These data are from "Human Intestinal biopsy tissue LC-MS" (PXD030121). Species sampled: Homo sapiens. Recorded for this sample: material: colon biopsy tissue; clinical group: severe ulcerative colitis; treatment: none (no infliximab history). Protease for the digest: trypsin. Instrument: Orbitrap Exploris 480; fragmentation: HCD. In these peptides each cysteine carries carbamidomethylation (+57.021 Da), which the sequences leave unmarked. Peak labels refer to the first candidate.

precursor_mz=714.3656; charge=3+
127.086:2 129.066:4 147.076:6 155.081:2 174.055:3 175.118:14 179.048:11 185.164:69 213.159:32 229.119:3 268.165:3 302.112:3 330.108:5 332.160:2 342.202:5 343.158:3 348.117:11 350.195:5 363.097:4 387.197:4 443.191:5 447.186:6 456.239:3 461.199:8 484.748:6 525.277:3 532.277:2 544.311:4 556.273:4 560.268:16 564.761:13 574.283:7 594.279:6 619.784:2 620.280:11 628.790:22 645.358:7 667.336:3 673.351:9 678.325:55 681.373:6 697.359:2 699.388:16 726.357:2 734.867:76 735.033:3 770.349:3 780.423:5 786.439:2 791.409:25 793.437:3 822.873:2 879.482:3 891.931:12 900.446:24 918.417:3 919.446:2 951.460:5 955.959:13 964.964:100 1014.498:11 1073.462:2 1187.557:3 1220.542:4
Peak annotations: y1 +R (175.12), y3 +PD (387.20), y6 +VGR (699.39), y6++ (350.20), y8++ +PD (456.24), y9++ +G (484.75), y10++ +C (564.76), y11++ +Q (628.79), y12++ +V (678.33), y13++ +I (734.87), y14++ +I (791.41), y15++ +W(+31.99) (900.45), y16++ +E (964.96), y17++ +V (1014.50), b2 +LV (213.16), b3 +E (342.20), b4 +W(+31.99) (560.27), b5 +I (673.35), b6 +I (786.44), y6-H2O (681.37), y9-NH3 (951.46), y11-H2O++ (619.78), y11-NH3++ (620.28), y13-NH3++ (726.36), y15-NH3++ (891.93), y16-H2O++ (955.96), a2 (185.16), a4 (532.28), a5 (645.36), int(GP-CO) (127.09), int(GP) (155.08), int(VE) (229.12), int(EW(+31.99)-H2O) (330.11), int(W(+31.99)I) (332.16), int(EW(+31.99)) (348.12), int(EW(+31.99)I-H2O) (443.19), int(VEW(+31.99)) (447.19), int(EW(+31.99)I) (461.20), int(PDVGR) (525.28), int(W(+31.99)IIV) (544.31), int(EW(+31.99)II) (574.28)
Assignment: LVEW(+31.99)IIVQCGPDVGRPDR (high)
Mods: dioxidation on W4
Elemental formula: C93H149N27O29S
Theoretical neutral mass: 2140.0735 Da
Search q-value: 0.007
Source protein: Transgelin (TAGLN, Q01995)
Species: Homo sapiens
Precursor neutral mass: 2140.075 Da